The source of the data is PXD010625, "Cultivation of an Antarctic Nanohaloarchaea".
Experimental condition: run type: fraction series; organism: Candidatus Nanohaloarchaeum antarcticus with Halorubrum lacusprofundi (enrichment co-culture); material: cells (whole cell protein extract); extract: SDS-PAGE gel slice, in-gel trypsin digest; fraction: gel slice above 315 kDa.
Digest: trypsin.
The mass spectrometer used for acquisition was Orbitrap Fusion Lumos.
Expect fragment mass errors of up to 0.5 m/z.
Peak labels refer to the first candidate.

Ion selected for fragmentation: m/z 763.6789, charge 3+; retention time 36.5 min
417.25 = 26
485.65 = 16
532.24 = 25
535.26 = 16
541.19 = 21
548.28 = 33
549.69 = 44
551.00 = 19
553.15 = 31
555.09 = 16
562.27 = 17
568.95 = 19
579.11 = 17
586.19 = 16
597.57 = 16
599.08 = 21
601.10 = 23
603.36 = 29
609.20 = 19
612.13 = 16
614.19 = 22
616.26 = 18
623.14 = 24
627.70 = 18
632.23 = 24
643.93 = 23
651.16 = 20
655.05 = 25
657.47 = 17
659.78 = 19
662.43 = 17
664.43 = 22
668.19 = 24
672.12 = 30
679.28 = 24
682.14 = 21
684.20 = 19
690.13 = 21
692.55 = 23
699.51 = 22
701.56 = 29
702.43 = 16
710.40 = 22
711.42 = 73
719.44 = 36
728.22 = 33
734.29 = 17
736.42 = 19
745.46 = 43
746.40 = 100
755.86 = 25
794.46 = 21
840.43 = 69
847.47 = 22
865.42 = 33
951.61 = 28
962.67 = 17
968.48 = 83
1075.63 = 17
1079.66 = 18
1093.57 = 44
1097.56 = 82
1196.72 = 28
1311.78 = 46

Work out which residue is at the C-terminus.
Residue: arginine (R).

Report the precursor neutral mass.
That works out to 2288.015 Da: (m/z − 1.00728) × 3.

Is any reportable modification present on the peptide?
No modification to report.

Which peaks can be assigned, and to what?
417.25 y3 | 548.28 y4 | 599.08 y9^2 | 679.28 b6 | 711.42 y5 | 794.46 b7 | 840.43 y6 | 865.42 b8 | 968.48 y7 | 1093.57 b10 | 1097.56 y8 | 1196.72 y9 | 1311.78 y10

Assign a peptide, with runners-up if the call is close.
VYDTAEDALDVEQEYMLER [0.99]

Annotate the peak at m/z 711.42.
m/z 711.42 = y5; the last 5 residues (YMLER), charge 1+.